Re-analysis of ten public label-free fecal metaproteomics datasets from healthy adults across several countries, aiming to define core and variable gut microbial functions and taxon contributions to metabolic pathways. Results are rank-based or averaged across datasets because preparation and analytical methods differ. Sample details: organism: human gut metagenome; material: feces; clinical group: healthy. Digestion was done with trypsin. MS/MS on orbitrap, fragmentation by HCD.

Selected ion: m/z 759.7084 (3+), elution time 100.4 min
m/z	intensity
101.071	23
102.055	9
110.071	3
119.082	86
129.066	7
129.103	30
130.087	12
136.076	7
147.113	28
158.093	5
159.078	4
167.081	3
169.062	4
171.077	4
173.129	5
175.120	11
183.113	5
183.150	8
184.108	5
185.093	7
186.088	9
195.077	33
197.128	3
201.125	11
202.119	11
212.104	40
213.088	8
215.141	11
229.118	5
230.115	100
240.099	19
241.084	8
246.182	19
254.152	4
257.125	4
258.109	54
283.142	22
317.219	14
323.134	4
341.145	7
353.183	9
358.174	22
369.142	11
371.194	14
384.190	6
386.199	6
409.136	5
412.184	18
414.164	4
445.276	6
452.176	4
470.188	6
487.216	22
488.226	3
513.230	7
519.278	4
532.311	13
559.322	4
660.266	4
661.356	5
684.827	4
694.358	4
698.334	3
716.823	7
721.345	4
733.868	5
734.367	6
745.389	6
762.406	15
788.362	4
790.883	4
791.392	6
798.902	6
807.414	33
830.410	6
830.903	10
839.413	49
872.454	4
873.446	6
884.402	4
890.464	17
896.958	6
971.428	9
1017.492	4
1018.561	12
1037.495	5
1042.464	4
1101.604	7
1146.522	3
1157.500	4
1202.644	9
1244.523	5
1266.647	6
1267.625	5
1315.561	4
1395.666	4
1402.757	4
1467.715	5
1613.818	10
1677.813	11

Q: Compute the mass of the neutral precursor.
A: Subtract 1.00728 from the m/z and multiply the result by 3: 2276.103 Da.

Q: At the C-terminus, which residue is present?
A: Residue: lysine (K).

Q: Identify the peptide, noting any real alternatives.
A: TQQEIPNAETM[+15.9949]KQTESQAVK
Match probability: 99%

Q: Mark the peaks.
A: 230.115 (b2), 258.109 (internal QE), 839.413 (y15++), 212.104 (b2-H2O), 807.414 (y15-CH4SO++), 129.103 (y1-H2O), 147.113 (y1), 101.071 (imm. Q), 283.142 (internal PNA), 358.174 (b3), 487.216 (b4), 240.099 (internal QE-H2O), 246.182 (y2), 412.184 (internal PNAE), 890.464 (y8), 762.406 (y7), 371.194 (internal QEI), 317.219 (y3), 532.311 (y5), 130.087 (y1-NH3), 1018.561 (y9), 202.119 (a2), 1677.813 (y15), 830.903 (y15-NH3++), 1613.818 (y15-CH4SO), 186.088 (internal NA), 1202.644 (y11-CH4SO), 102.055 (imm. E), 353.183 (internal QEI-H2O), 213.088 (b2-NH3), 341.145 (b3-NH3), 513.230 (internal PNAET), 1266.647 (y11), 470.188 (b4-NH3), 873.446 (y8-NH3), 830.410 (y15-H2O++), 734.367 (y13++ isotope), 445.276 (y4), 661.356 (y6), 158.093 (internal NA-CO), 733.868 (y13++), 790.883 (y14++), 1395.666 (y12), 257.125 (internal QQ), 872.454 (y8-H2O), 660.266 (internal PNAETM[+15.9949]), 698.334 (y12++)

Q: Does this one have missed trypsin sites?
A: 1 left uncut: after K12.

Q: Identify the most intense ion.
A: Ion b2 is the peak at m/z 230.115: the first 2 residues (TQ), charge 1+.